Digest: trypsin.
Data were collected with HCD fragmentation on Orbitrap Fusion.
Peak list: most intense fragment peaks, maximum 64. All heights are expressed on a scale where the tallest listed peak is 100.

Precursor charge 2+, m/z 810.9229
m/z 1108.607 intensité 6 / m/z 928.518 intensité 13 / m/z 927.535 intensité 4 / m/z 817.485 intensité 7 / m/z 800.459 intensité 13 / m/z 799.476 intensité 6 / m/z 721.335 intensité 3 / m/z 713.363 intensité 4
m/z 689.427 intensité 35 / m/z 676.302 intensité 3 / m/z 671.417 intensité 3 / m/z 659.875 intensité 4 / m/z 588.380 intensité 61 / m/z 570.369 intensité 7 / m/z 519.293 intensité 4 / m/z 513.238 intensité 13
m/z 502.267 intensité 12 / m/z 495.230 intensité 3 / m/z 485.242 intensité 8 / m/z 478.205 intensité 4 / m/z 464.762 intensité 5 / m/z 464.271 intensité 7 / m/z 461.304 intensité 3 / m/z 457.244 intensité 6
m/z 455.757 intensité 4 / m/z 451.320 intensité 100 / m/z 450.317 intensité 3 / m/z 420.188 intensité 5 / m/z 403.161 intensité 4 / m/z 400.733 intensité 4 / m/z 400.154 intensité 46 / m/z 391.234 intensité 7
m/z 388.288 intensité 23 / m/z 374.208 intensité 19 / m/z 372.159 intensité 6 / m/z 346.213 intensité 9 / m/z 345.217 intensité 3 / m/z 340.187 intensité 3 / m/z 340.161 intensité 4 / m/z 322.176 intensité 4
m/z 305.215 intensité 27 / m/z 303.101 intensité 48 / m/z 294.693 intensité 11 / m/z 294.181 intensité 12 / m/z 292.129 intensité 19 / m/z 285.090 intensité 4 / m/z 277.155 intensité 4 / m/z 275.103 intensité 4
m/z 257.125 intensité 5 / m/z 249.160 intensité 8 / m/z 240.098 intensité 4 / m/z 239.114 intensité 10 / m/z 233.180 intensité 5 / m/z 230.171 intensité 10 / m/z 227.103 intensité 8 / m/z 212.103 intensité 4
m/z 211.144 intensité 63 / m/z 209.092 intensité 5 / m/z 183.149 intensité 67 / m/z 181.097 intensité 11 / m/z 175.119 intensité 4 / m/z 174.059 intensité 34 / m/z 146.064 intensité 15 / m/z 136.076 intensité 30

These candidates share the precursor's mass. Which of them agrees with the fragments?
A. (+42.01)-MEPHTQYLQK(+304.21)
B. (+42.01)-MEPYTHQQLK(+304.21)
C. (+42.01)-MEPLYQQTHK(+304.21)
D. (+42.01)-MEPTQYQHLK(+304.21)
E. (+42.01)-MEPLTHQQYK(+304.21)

It is C, (+42.01)-MEPLYQQTHK(+304.21). b and y ions matched to peaks: 5 for A, 5 for B, 11 for C, 5 for D and 7 for E.

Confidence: high, 99%
Fragment assignments:
136.076	immonium Y
146.064	a1
174.059	b1
183.149	int PL-CO
209.092	int EP-H2O
211.144	int PL
227.103	int EP
239.114	int TH
249.160	int LY-CO
257.125	int QQ
275.103	a2
277.155	int LY
285.090	b2-H2O
292.129	int YQ
303.101	b2
305.215	whole tag
322.176	int EPL-H2O
340.187	int EPL
372.159	a3
374.208	int PLY
400.154	b3
420.188	int YQQ
451.320	y1
464.271	y5-H2O++
464.762	y5-NH3++
485.242	a4
495.230	b4-H2O
502.267	int PLYQ
513.238	b4
570.369	y2-H2O
588.380	y2
659.875	y8++
671.417	y3-H2O
676.302	b5
689.427	y3
799.476	y4-H2O
800.459	y4-NH3
817.485	y4
927.535	y5-H2O
928.518	y5-NH3
1108.607	y6